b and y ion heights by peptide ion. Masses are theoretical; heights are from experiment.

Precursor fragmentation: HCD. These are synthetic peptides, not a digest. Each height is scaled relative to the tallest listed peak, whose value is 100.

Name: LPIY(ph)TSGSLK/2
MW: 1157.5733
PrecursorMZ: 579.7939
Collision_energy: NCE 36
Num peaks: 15
147.1128 16 y1
211.1441 18 b2
260.1969 5 y2
324.2282 1 b3
347.2289 3 y3
404.2504 5 y4
474.7255 6 y8 2+
491.2824 7 y5
523.2519 100 y9 2+
567.2578 2 b4
592.3301 12 y6
835.3597 36 y7
899.3911 2 b8
948.4438 26 y8
1045.4966 9 y9

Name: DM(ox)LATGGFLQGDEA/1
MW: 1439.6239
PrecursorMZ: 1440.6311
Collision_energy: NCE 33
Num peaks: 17
263.0696 96 b2
376.1537 100 b3
391.1460 7 y4
447.1908 55 b4
519.2045 56 y5
548.2385 26 b5
605.2599 9 b6
632.2886 41 y6
662.2814 37 b7
779.3570 7 y7
809.3498 41 b8
836.3785 3 y8
893.4000 6 y9
922.4339 18 b9
994.4476 11 y10
1050.4924 4 b10
1107.5139 4 b11

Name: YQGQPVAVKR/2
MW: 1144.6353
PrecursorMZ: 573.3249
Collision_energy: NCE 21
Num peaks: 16
175.1190 10 y1
292.1292 70 b2
303.2139 8 y2
335.2239 2 y6 2+
349.1506 9 b3
402.2823 5 y3
427.7640 20 y8 2+
473.3195 6 y4
477.2092 42 b4
491.7932 19 y9 2+
572.3879 2 y5
669.4406 100 y6
797.4992 7 y7
843.4359 4 b8
854.5207 95 y8
971.5309 2 b9

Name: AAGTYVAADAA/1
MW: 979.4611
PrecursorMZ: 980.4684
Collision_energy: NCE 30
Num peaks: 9
143.0815 14 b2
200.1030 9 b3
301.1506 73 b4
464.2140 95 b5
517.2617 68 y6
563.2824 100 b6
634.3195 52 b7
705.3566 20 b8
820.3835 29 b9

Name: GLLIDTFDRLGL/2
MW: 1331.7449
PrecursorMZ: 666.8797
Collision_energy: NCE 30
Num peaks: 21
132.1019 7 y1
171.1128 21 b2
189.1234 3 y2
284.1969 65 b3
302.2074 1 y3
397.2809 4 b4
458.3085 11 y4
512.3079 3 b5
516.2797 6 b9 2+
525.2849 3 y9 2+
572.8217 2 b10 2+
573.3355 13 y5
601.3324 3 b11 2+
720.4039 26 y6
821.4516 37 y7
936.4785 100 y8
1031.5520 6 b9
1049.5626 44 y9
1144.6361 1 b10
1162.6466 6 y10
1201.6576 3 b11

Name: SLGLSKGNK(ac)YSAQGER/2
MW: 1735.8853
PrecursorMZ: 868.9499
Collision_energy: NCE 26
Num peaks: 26
175.1190 12 y1
201.1234 7 b2
258.1448 32 b3
361.1830 15 y3
371.2289 6 b4
458.2609 8 b5
489.2416 14 y4
560.2787 6 y5
586.3559 7 b6
640.3231 29 y11 2+
643.3774 5 b7
647.3107 24 y6
683.8391 49 y12 2+
740.3812 6 y13 2+
768.8919 91 y14 2+
810.3741 22 y7
825.4339 4 y15 2+
927.5258 15 b9
980.4796 18 y8
1090.5891 8 b10
1094.5225 18 y9
1151.5439 100 y10
1279.6389 27 y11
1366.6710 34 y12
1376.7168 5 b13
1562.7809 7 b15

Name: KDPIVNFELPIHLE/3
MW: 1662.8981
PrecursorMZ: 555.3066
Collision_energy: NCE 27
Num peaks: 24
148.0604 5 y1
244.1292 5 b2
261.1445 3 y2
304.6738 35 y5 2+
334.1923 6 b6 2+
361.2158 10 y6 2+
398.2034 20 y3
407.7265 11 b7 2+
454.2660 21 b4
472.2478 9 b8 2+
499.2713 4 y8 2+
511.2875 5 y4
528.7899 1 b9 2+
553.3344 26 b5
608.3402 100 y5
667.3774 40 b6
702.3877 1 b12 2+
721.4243 45 y6
814.4457 21 b7
850.4669 19 y7
943.4883 38 b8
997.5353 6 y8
1056.5724 6 b9
1111.5782 1 y9

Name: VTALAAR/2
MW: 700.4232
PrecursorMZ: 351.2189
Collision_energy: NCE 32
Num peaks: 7
175.1190 34 y1
201.1234 14 b2
246.1561 5 y2
317.1932 29 y3
430.2773 41 y4
501.3144 100 y5
602.3621 74 y6

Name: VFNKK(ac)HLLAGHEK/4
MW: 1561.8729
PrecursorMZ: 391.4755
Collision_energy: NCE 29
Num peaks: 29
147.1128 28 y1
207.1108 7 y3 2+
235.6215 2 y4 2+
247.1441 12 b2
271.1401 5 y5 2+
276.1554 22 y2
302.1715 2 y8 3+
327.6821 6 y6 2+
358.8733 2 y9 3+
384.2242 6 y7 2+
398.7269 5 b6 2+
401.5717 7 y10 3+
413.2143 15 y3
439.5860 31 y11 3+
452.7536 10 y8 2+
455.2689 5 b7 2+
470.2358 35 y4
488.6088 59 y12 3+
489.2820 11 b4
537.8063 33 y9 2+
541.2729 100 y5
575.8402 2 b10 2+
601.8538 35 y10 2+
654.3569 82 y6
658.8753 29 y11 2+
767.4410 27 y7
796.4464 3 b6
904.4999 22 y8
1074.6055 6 y9

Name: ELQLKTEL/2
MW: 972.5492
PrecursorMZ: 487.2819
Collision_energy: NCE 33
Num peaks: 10
132.1019 80 y1
243.1339 50 b2
261.1445 4 y2
357.2133 50 b6 2+
362.1922 17 y3
371.1925 17 b3
490.2871 100 y4
603.3712 79 y5
713.4192 39 b6
731.4298 40 y6